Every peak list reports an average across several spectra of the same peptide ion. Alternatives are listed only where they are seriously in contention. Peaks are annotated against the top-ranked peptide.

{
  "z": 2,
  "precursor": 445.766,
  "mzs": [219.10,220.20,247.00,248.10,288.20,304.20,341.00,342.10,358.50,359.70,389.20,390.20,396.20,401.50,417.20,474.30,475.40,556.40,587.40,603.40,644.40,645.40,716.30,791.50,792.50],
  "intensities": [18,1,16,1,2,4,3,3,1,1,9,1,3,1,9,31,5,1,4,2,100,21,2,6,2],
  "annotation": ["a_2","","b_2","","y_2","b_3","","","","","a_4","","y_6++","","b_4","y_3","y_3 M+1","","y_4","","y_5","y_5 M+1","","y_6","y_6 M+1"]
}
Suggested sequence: VFGIWIR
Assignment confidence: 99%
Modified residues: none; Cleavages seen: 5 of 6; Residues the ladder does not order: I6-R7

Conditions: Material from Schizosaccharomyces pombe was analysed. For these spectra the fragmentation method was CID. Expect fragment mass errors of up to 0.5 m/z.